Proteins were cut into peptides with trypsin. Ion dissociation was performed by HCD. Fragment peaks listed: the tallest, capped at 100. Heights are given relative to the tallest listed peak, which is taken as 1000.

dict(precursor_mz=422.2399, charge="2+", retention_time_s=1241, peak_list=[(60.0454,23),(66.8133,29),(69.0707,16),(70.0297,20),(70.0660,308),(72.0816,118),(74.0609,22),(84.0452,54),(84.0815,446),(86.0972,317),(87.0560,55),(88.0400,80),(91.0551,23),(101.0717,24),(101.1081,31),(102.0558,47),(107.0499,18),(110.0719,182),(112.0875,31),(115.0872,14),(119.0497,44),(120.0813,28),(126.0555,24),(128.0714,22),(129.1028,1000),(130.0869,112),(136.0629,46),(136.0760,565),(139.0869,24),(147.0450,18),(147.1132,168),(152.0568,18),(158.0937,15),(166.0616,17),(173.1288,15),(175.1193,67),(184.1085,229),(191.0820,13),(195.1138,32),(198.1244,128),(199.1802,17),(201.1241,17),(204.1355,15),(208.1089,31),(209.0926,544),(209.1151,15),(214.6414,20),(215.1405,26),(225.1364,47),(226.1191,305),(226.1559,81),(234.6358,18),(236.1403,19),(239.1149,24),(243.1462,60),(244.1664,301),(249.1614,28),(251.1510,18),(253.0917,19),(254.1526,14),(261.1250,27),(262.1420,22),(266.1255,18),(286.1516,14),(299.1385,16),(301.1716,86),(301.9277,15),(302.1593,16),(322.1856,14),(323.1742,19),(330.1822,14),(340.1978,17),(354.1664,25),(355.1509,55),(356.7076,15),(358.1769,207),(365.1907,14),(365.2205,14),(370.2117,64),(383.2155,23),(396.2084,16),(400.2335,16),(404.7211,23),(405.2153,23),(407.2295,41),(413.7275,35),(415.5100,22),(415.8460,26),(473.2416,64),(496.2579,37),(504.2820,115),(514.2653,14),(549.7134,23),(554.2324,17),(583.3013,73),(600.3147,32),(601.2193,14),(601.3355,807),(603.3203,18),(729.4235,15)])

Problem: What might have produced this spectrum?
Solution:
1) NKPPYPK (0.99)

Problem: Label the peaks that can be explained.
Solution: {"y1": 147.1132, "y2": 244.1664, "y3": 407.2295, "y4": 504.2820, "y5": 601.3355, "y5^2": 301.1716, "y6": 729.4235, "y6^2": 365.2205, "b2": 243.1462, "b3": 340.1978, "b5": 600.3147, "y1-H2O": 129.1028, "y1-NH3": 130.0869, "y2-H2O": 226.1559, "y6-NH3^2": 356.7076, "b2-H2O": 225.1364, "b2-NH3": 226.1191, "b3-H2O": 322.1856, "b3-NH3": 323.1742, "a1": 87.0560, "precursor-NH3^2": 413.7275, "internal PPY": 358.1769, "immonium P": 70.0660, "immonium K-NH3": 84.0815, "immonium K": 101.1081, "immonium Y": 136.0760}